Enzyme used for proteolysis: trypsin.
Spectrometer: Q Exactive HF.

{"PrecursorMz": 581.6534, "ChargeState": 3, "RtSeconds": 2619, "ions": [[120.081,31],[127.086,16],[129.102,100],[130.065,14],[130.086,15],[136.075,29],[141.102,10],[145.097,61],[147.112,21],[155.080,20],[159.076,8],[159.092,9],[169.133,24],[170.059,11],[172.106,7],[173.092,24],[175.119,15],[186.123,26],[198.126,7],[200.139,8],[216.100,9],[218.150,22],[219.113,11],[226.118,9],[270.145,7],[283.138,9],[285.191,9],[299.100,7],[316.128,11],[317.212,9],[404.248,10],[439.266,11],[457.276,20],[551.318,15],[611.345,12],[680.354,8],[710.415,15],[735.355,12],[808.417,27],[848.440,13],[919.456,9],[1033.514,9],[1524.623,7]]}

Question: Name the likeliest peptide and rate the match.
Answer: TAGKVPVGPQGAEFSVAK [confident]

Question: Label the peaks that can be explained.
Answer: 120.081 (immonium F); 129.102 (y1-H2O); 130.086 (y1-NH3); 145.097 (a2); 147.112 (y1); 155.080 (b2-H2O); 173.092 (b2); 186.123 (internal-GK); 200.139 (y2-H2O); 218.150 (y2); 226.118 (internal-PQ); 283.138 (internal-GPQ); 285.191 (internal-GKV); 317.212 (y3); 404.248 (y4); 439.266 (b5-H2O); 457.276 (b5); 551.318 (y5); 680.354 (y6); 710.415 (b8); 808.417 (y8); 919.456 (y9-NH3); 1033.514 (y10)

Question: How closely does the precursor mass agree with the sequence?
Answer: The expected m/z is 581.6527, making the error +1.2 ppm.